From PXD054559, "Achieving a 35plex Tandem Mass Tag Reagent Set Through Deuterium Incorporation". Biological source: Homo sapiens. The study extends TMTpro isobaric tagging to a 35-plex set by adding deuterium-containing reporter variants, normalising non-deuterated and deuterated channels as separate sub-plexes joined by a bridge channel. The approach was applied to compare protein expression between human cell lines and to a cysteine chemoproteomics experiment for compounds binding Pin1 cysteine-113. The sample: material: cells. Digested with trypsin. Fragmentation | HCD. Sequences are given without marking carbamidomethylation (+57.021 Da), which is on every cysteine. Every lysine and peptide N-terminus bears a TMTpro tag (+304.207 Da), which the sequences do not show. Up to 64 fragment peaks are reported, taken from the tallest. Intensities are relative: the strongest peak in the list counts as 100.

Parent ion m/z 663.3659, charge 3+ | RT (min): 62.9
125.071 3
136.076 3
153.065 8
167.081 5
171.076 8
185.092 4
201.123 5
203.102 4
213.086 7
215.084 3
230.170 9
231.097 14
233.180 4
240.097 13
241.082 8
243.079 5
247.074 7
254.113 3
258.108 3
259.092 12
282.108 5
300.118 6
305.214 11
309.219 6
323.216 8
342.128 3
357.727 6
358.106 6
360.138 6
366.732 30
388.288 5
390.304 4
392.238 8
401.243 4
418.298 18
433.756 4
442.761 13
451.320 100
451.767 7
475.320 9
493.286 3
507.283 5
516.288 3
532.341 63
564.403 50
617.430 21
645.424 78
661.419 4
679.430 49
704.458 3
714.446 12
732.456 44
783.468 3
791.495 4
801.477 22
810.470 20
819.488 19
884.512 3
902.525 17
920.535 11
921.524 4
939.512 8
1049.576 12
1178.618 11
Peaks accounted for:
451.320	y1 +K
564.403	y2 +L
679.430	y3 +D
810.470	y4 +M
939.512	y5 +E
418.298	b1 +L
475.320	b2 +G
532.341	b3 +G
645.424	b4 +I
732.456	b5 +S
819.488	b6 +S
920.535	b7 +T
1049.576	b8 +E
1178.618	b9 +E
661.419	y3-H2O
714.446	b5-H2O
801.477	b6-H2O
902.525	b7-H2O
390.304	a1
617.430	a4
704.458	a5
791.495	a6
201.123	int IS
203.102	int TE-CO
213.086	int TE-H2O
231.097	int TE
241.082	int EE-H2O
247.074	int MD
259.092	int EE
342.128	int TEE-H2O
360.138	int TEE
305.214	cleaved tag
Peptide call: LGGISSTEEMDLK
Confidence in the match: high
Molecular formula: C73[13C]14H148N16[15N]4O29S
Theoretical neutral mass: 1987.0793 Da
Mass error: -1.7 ppm
Matched intensity: 77%
Bonds covered: 12 of 12
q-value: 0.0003
Protein match: E3 ubiquitin-protein ligase BRE1B (RNF40, O75150)
Precursor neutral mass: 1987.076 Da
Order taken from the database: none